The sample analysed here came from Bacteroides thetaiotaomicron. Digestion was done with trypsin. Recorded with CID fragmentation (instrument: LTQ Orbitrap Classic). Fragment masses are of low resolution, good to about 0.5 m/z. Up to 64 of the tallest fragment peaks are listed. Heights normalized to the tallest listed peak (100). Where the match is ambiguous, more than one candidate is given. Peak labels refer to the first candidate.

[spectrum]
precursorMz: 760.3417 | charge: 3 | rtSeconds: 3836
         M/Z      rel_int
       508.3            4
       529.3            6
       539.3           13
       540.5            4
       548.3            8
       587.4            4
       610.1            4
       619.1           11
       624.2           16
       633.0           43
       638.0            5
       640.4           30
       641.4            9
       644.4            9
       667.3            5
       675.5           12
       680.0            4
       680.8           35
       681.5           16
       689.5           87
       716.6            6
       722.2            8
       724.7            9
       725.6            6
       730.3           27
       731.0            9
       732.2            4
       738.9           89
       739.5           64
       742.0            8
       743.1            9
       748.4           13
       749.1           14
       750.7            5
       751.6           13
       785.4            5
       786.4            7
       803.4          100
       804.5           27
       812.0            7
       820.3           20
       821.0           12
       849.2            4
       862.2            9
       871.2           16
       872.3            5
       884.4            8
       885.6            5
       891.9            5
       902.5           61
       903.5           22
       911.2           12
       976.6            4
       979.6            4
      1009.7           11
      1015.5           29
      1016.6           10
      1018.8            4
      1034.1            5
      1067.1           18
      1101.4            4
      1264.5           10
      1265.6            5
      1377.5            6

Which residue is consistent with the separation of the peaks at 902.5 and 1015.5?
Subtraction gives 113.0, which matches the residue mass of leucine or isoleucine (L/I) (113.1).

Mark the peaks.
539.3 -> y4; 640.4 -> y5 +T; 803.4 -> y6 +Y; 902.5 -> y7 +V; 1015.5 -> y8 +L; 508.3 -> y8++; 911.2 -> y15++; 976.6 -> y16++ +M; 1034.1 -> y17++ +D; 722.2 -> y18+++ +P; 644.4 -> b6; 1101.4 -> b10; 1264.5 -> b11 +Y; 633.0 -> b11++; 689.5 -> b12++ +L; 738.9 -> b13++ +V; 820.3 -> b14++ +Y; 871.2 -> b15++ +T; 1009.7 -> b17++ +NY; 1067.1 -> b18++ +D; 785.4 -> y6-H2O; 786.4 -> y6-NH3; 884.4 -> y7-H2O; 638.0 -> y10-H2O++; 680.8 -> b12-NH3++ or b12-H2O++; 540.5 -> y4 M+1; 641.4 -> y5 M+1; 804.5 -> y6 M+1; 885.6 -> y7-H2O M+1; 903.5 -> y7 M+1; 1016.6 -> y8 M+1; 1265.6 -> b11 M+1

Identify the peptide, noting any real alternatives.
DPDMGKLDDNYLVYTNYDK
How sure: 99%
Competing matches: none found

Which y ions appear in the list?
y4, y5, y6, y7, y8, y15, y16, y17 and y18.